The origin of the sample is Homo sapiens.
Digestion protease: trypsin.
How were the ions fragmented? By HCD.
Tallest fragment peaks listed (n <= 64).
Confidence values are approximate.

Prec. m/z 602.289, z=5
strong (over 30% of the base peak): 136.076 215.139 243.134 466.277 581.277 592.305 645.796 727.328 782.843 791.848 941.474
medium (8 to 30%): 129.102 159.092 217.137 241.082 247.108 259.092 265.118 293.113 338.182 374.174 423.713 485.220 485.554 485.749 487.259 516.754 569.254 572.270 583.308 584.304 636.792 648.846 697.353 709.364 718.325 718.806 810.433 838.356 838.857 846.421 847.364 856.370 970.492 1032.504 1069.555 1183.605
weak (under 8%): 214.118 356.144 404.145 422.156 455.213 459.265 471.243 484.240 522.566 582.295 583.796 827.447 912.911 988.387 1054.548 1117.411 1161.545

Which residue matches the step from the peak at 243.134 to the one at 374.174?
Gap 131.040: methionine (M), residue mass 131.040.

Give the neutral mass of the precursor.
The calculation (m/z − 1.00728) × 5 returns 3006.409 Da.

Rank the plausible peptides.
LEMIKPEEVNLEEYEEWHQDYRK [almost certain, 99%]

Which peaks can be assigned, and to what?
129.10: y1-18; 136.08: Imm-Y; 159.09: Imm-W; 214.12: internal VN; 215.14: a2; 241.08: internal EE-18; 243.13: b2; 259.09: internal EE; 265.12: internal EY-28; 293.11: internal EY; 356.14: internal PEE; 374.17: b3; 404.15: internal EEY-18; 422.16: internal EEY; 423.71: y6^2+; 455.21: internal PEEV; 459.27: a4; 466.28: y3; 484.24: internal KPEE; 485.22: y10^3+; 485.55: y10^3+ isotope; 485.75: b8^2+; 487.26: b4; 516.75: y7^2+; 569.25: internal PEEVN; 572.27: y8-18^2+; 581.28: y8^2+; 583.80: b10-17^2+; 592.31: b10^2+; 636.79: y9-18^2+; 645.80: y9^2+; 648.85: b11^2+; 709.36: y5; 718.33: y10-18^2+; 727.33: y10^2+; 782.84: y11-18^2+; 791.85: y11^2+; 846.42: y6; 847.36: y12-18^2+; 856.37: y12^2+; 912.91: y13^2+; 970.49: b8; 1032.50: y7; 1069.56: b9; 1161.55: y8; 1183.61: b10